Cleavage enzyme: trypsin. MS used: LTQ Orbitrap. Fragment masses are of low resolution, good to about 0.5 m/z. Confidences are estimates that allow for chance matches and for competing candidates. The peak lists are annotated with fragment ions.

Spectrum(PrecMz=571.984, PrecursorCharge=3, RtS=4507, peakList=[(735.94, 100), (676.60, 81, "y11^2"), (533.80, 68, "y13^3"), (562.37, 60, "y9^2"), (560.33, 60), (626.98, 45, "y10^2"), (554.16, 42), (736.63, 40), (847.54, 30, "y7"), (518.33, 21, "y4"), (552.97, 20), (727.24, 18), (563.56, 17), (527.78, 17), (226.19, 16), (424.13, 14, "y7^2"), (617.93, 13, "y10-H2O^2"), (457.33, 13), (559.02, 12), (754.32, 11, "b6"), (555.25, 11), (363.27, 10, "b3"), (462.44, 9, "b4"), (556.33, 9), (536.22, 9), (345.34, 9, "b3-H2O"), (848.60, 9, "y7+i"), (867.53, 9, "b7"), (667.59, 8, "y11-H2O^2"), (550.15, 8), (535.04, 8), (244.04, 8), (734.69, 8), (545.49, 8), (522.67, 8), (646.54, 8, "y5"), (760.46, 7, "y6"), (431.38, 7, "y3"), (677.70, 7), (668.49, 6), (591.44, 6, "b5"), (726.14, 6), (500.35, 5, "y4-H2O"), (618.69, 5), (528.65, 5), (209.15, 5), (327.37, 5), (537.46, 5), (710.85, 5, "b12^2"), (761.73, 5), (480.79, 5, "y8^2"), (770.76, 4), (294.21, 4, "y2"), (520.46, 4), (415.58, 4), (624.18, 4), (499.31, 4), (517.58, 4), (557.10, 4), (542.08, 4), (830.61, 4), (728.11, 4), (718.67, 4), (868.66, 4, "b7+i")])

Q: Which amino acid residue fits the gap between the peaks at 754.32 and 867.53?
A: Subtraction gives 113.21, which matches the residue mass of leucine or isoleucine (L/I) (113.08).

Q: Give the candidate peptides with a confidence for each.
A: DK(+6)LVEYISNQSHLR(+6)
Confidence: 0.99

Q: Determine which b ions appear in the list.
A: b3, b4, b5, b6, b7 and b12.

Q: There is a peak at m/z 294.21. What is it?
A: The ion y2 gives the peak at m/z 294.21; it corresponds to the last 2 residues (LR), charge 1+.

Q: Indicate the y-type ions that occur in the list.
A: y2, y3, y4, y5, y6, y7, y8, y9, y10, y11 and y13.

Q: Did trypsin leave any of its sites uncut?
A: No.